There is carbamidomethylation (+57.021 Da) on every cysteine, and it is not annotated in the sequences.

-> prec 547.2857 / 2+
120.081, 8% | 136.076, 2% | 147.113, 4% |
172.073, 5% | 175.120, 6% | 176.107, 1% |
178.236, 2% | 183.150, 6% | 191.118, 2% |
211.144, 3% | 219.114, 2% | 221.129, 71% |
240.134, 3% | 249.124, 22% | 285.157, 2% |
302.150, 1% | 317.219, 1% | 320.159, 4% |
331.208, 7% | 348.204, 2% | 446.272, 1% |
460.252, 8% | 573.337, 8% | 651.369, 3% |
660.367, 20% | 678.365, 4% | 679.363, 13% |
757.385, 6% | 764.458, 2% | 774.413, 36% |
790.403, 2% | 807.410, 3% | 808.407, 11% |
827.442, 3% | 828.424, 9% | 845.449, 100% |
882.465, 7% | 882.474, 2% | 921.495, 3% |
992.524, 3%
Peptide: TFANSLEGVR
ID confidence: secure, 99%
Mods: none; Monoisotopic mass: 1092.5564 Da; Error: +0.4 ppm; Matched intensity: 79%; Backbone bonds with an ion: 8 of 9; Observed mass: 1092.557 Da; Order not shown by the fragments: G8-V9
Fragment assignments: 845.449 -> y8, 221.129 -> a2, 774.413 -> y7, 249.124 -> b2, 660.367 -> y6, 828.424 -> y8-NH3, 573.337 -> y5, 460.252 -> y4, 120.081 -> immonium F, 331.208 -> y3, 757.385 -> y7-NH3, 175.120 -> y1, 320.159 -> b3, 992.524 -> y9, 827.442 -> y8-H2O, 191.118 -> internal-FA-CO, 219.114 -> internal-FA, 302.150 -> b3-H2O

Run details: The study's record names Spodoptera frugiperda and Trichoplusia ni. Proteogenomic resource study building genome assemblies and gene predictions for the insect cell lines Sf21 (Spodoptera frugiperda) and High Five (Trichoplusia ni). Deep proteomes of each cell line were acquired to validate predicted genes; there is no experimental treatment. Proteins were subjected to digestion with trypsin. Multiply charged fragments may be listed at their singly charged m/z, since the data were charge-deconvoluted.